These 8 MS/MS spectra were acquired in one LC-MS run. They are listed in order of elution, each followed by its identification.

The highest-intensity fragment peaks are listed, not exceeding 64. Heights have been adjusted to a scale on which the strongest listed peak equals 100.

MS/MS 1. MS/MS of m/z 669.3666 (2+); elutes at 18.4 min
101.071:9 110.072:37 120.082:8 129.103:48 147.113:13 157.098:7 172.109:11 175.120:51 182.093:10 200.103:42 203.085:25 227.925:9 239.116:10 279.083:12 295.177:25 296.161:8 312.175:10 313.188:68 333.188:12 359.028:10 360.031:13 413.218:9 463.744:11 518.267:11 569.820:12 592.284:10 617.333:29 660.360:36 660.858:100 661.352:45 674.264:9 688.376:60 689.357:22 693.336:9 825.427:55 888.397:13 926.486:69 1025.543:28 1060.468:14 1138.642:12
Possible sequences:
- QALVTHAVANSAR - near certain, 99%
PTMs: none
Calculated mass: 1336.7211 Da
Precursor mass error: -1.9 ppm
Matched intensity: 72%
Source protein: PilZ domain-containing protein (MXAN_2604, Q1D950)
Fragment assignments:
101.071	a1
110.072	immonium H
172.109	a2
175.120	y1
182.093	b2-H2O
200.103	b2
239.116	internal TH
295.177	b3-H2O
296.161	b3-NH3
313.188	b3
333.188	y3
413.218	y8++
463.744	y9++
518.267	y5
569.820	y11++
617.333	y6
660.360	precursor-H2O++
660.858	precursor-NH3++
688.376	y7
825.427	y8
926.486	y9
1025.543	y10
1138.642	y11

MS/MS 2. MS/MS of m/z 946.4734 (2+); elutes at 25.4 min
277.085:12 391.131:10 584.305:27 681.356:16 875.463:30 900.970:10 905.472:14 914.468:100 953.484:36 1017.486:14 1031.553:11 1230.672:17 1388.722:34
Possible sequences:
- M[Oxidation]ENLGTAGARPPPPPGGEK - very likely, 90%
PTMs: oxidation on M1
Calculated mass: 1890.9258 Da
Precursor mass error: +3.4 ppm
Matched intensity: 93%
Source protein: Cell shape determination protein CcmA (MXAN_7475, Q1CVJ5)
Fragment assignments:
277.085	b2
391.131	b3
584.305	y6
681.356	y7
875.463	y9
914.468	precursor-CH4SO++
953.484	b10-CH4SO
1017.486	b10
1031.553	y10
1230.672	y13
1388.722	y15

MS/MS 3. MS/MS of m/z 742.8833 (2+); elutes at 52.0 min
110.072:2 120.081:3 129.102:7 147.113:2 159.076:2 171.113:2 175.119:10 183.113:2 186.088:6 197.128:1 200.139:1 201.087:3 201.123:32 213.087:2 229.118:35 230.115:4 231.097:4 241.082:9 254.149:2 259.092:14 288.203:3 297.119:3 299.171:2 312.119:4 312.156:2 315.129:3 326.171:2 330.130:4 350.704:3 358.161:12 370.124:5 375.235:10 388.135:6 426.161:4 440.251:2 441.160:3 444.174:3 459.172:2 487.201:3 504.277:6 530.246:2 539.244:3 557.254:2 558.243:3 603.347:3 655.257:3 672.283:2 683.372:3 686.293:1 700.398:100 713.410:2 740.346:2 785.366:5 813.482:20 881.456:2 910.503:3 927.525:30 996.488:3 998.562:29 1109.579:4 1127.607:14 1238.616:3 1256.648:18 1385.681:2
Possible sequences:
- VEEEANLPVESLR - near certain, 99%
PTMs: none
Calculated mass: 1483.7518 Da
Precursor mass error: +0.1 ppm
Matched intensity: 87%
Fragment assignments:
175.119	y1
186.088	internal AN
197.128	internal PV
201.087	internal EA
201.123	a2
229.118	b2
231.097	internal EE-CO
241.082	internal EE-H2O
259.092	internal EE
288.203	y2
297.119	internal EAN-H2O
299.171	internal ANL
312.119	internal EEA-H2O
315.129	internal EAN
326.171	internal PVE
330.130	internal EEA
350.704	y6++
358.161	b3
370.124	internal EEE-H2O
375.235	y3
388.135	internal EEE
444.174	internal EEAN
459.172	internal EEEA
487.201	b4
504.277	y4
530.246	a5
558.243	b5
603.347	y5
655.257	b6-NH3
672.283	b6
683.372	y6-NH3
700.398	y6
785.366	b7
813.482	y7
910.503	y8-NH3
927.525	y8
998.562	y9
1127.607	y10
1256.648	y11
1385.681	y12

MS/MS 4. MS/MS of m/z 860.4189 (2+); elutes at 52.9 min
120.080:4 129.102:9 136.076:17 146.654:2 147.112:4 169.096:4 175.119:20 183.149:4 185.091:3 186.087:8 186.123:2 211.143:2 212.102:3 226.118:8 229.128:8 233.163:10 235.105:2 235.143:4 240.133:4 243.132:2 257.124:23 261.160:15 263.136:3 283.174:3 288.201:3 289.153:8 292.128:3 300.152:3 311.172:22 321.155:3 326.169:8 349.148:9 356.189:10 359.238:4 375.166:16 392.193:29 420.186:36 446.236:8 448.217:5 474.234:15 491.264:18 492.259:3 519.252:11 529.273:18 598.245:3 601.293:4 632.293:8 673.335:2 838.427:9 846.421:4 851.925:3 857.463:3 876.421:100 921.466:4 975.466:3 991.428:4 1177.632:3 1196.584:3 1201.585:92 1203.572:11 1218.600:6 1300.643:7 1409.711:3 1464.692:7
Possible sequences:
- AGGAYVPLDPSYPQER - very likely, 90%
PTMs: none
Calculated mass: 1718.8264 Da
Precursor mass error: -1.8 ppm
Matched intensity: 65%
Source protein: Non-ribosomal peptide synthase (MXAN_4414, Q1D438)
Fragment assignments:
136.076	immonium Y
175.119	y1
183.149	internal PL-CO
185.091	internal PS
186.087	b3
211.143	internal PL
226.118	internal PQ
229.128	a4
235.105	internal AY
235.143	internal YV-CO
257.124	b4
263.136	internal YV
292.128	internal GAY
326.169	internal PLD
349.148	internal GGAY
392.193	a5
420.186	b5
491.264	a6
519.252	b6
529.273	y4
601.293	y10++
876.421	y7
1201.585	y10
1300.643	y11

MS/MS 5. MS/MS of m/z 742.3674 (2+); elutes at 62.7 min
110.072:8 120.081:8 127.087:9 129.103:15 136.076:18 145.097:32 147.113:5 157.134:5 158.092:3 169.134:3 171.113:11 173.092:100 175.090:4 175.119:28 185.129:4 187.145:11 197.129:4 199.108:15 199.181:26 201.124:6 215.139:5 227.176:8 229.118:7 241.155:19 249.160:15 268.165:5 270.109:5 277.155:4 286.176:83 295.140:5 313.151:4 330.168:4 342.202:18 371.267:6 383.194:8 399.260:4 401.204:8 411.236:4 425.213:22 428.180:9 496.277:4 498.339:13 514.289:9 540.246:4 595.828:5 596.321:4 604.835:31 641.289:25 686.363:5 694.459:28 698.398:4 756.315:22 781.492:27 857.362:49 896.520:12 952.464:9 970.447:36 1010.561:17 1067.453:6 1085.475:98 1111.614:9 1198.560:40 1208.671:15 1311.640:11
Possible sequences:
- TALIDLTDTDSYR - near certain, 99%
PTMs: none
Calculated mass: 1482.7202 Da
Precursor mass error: +0.0 ppm
Matched intensity: 67%
Source protein: PUA domain-containing protein (MXAN_3282, Q1D792)
Fragment assignments:
136.076	immonium Y
145.097	a2
157.134	internal AL-CO
158.092	y1-NH3
173.092	b2
175.119	y1
185.129	internal AL
187.145	internal LT-CO
197.129	internal LT-H2O
199.181	internal LI-CO
201.124	internal ID-CO
215.139	internal LT
227.176	internal LI
229.118	internal ID
268.165	b3-H2O
286.176	b3
330.168	internal DLT
342.202	internal LID
371.267	a4
399.260	b4
425.213	y3
496.277	b5-H2O
514.289	b5
540.246	y4
641.289	y5
756.315	y6
857.362	y7
970.447	y8
1085.475	y9
1198.560	y10
1311.640	y11

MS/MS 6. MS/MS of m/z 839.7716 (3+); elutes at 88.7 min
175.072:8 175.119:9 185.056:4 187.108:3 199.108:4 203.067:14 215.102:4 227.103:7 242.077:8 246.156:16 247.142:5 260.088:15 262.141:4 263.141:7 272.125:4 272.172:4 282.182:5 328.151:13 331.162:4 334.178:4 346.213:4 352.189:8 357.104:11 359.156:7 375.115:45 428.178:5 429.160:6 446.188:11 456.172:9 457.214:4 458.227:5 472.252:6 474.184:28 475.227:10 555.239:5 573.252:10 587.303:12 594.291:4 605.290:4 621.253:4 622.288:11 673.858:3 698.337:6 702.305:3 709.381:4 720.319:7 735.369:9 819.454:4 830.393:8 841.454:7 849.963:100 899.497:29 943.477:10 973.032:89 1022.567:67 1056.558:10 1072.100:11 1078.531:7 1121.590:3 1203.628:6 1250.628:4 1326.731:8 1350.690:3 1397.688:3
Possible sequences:
- DSGDVVFVPALAGLGAPHWRPEAR - near certain, 99%
PTMs: none
Calculated mass: 2516.2924 Da
Precursor mass error: +0.2 ppm
Matched intensity: 75%
Source protein: Glycerol kinase (glpK, Q1CXI5)
Fragment assignments:
175.072	a2
175.119	y1
185.056	b2-H2O
187.108	internal DV-CO
199.108	internal PE-CO
203.067	b2
215.102	internal DV
227.103	internal PE
242.077	b3-H2O
246.156	y2
247.142	internal VF
260.088	b3
272.125	internal GDV
282.182	internal PAL
346.213	internal VVF
357.104	b4-H2O
359.156	internal SGDV
375.115	b4
446.188	a5
456.172	b5-H2O
472.252	y4
474.184	b5
555.239	b6-H2O
573.252	b6
673.858	y12++
702.305	b7-H2O
709.381	y13++
720.319	b7
841.454	y16-NH3++
849.963	y16++
899.497	y17++
973.032	y18++
1022.567	y19++
1072.100	y20++

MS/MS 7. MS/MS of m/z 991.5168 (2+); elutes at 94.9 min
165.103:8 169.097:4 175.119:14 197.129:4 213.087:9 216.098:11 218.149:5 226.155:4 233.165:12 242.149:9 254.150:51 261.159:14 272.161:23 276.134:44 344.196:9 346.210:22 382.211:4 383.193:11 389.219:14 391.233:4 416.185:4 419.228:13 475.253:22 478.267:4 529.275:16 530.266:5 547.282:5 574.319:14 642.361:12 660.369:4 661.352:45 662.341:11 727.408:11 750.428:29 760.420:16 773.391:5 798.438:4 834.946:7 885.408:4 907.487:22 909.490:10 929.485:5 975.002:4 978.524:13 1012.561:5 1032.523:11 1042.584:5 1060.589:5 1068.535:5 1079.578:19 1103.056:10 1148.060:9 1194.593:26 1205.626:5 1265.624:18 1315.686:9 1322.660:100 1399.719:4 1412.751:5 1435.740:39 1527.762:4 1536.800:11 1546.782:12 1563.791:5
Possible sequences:
- GTIFQLGADTAFVSVEGAAK - near certain, 99%
PTMs: none
Calculated mass: 1981.0157 Da
Precursor mass error: +1.7 ppm
Matched intensity: 70%
Source protein: Ribosomal protein S1 family protein (MXAN_3559, Q1D6H1)
Fragment assignments:
218.149	y2
233.165	internal IF-CO
242.149	internal QL
254.150	b3-H2O
261.159	internal IF
272.161	b3
276.134	internal FQ
346.210	y4
389.219	internal IFQ
391.233	a4
419.228	b4
475.253	y5
529.275	b5-H2O
530.266	b5-NH3
547.282	b5
574.319	y6
642.361	b6-H2O
660.369	b6
661.352	y7
760.420	y8
773.391	y16-H2O++
907.487	y9
978.524	y10
1079.578	y11
1194.593	y12
1265.624	y13
1322.660	y14
1435.740	y15
1546.782	y16-NH3
1563.791	y16

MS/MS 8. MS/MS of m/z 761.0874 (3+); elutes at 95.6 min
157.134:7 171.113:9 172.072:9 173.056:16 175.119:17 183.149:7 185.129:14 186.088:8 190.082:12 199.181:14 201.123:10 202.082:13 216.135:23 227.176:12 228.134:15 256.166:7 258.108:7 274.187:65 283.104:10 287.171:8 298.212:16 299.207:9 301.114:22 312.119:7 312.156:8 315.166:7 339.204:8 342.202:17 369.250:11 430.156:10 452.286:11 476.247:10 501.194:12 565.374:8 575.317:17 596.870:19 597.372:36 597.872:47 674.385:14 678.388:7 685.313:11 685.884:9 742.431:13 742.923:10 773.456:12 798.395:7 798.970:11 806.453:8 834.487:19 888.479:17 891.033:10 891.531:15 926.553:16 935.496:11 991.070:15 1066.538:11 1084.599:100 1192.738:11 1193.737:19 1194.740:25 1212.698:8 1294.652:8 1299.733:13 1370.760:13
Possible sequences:
- DGQEALALLASKPVDVVVSDVR - near certain, 99%
PTMs: none
Calculated mass: 2280.2325 Da
Precursor mass error: +3.4 ppm
Matched intensity: 64%
Source protein: Sigma-54 dependent DNA-binding response regulator FrgC (frgC, Q1DD85)
Fragment assignments:
157.134	internal AL-CO
173.056	b2
175.119	y1
185.129	internal AL
186.088	internal GQ
199.181	internal LL-CO
216.135	internal SK
227.176	internal LL
256.166	internal ALA
258.108	internal QE
274.187	y2
283.104	b3-H2O
287.171	internal ASK
298.212	internal LAL
301.114	b3
312.156	internal PVD
369.250	internal ALAL
430.156	b4
476.247	y4
501.194	b5
575.317	y5
674.385	y6
685.313	b7
685.884	y13++
742.431	y14++
773.456	y7
798.395	b8
798.970	y15++
834.487	y16++
888.479	y8
891.033	y17++
891.531	y17++ isotope
926.553	y18++
991.070	y19++
1084.599	y10
1212.698	y11
1299.733	y12
1370.760	y13

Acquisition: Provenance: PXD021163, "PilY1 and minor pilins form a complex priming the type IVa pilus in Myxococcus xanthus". The sample was obtained from Myxococcus xanthus DK 1622. The sample: strain: DK1622 derivative. The protein sample was treated with trypsin for digestion. Spectra from Q Exactive.